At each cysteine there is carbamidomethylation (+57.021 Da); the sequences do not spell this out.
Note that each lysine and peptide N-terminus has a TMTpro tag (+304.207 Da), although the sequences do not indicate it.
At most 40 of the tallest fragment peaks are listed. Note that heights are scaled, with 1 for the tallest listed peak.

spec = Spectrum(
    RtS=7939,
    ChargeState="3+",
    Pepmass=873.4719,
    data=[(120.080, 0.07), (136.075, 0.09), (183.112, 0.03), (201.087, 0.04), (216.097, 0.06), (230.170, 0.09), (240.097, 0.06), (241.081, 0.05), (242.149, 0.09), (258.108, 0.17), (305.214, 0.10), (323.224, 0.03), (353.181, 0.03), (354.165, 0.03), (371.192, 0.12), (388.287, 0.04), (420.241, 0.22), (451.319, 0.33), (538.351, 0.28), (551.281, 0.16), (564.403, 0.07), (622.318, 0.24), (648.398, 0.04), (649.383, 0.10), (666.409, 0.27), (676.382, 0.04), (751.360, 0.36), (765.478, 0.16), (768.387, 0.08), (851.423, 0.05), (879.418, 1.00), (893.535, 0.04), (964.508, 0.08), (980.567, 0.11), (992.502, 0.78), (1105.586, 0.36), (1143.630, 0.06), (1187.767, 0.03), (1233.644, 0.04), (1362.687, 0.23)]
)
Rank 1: N[Deamidated]MAEQIIQEIYSQVQSK
Confidence: 99%
Not ruled out: none found
Modified residues: deamidation on N1 | Elemental formula: C102[13C]14H190N24[15N]4O37S | Calculated monoisotopic mass: 2617.3918 Da | Precursor mass error: +0.8 ppm | Share of listed intensity explained: 91% | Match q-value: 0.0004 | Protein: Transketolase (Tkt, P40142) | Residues: 265-281 | Organism: Mus musculus | Precursor neutral mass: 2617.394 Da
Fragment ions: 136.075: imm Y; 201.087: internal-AE; 216.097: internal-SQ; 240.097: internal-EQ-H2O; 242.149: internal-QI; 258.108: internal-EQ; 305.214: tag ion; 353.181: internal-EQI-H2O; 371.192: internal-EQI; 420.241: b1; 451.319: y1; 538.351: y2; 551.281: b2; 622.318: b3; 648.398: y3-H2O; 649.383: y3-NH3; 666.409: y3; 751.360: b4; 765.478: y4; 851.423: a5; 879.418: b5; 893.535: y5; 964.508: a6; 980.567: y6; 992.502: b6; 1105.586: b7; 1143.630: y7; 1233.644: b8; 1362.687: b9

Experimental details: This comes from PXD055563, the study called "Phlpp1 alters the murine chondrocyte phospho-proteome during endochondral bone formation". Source organism: Mus musculus. Sample details: material: chondrocytes; extract: total protein (unenriched); fraction: 09. Proteins were subjected to digestion with trypsin. Instrument of acquisition: Orbitrap Fusion Lumos.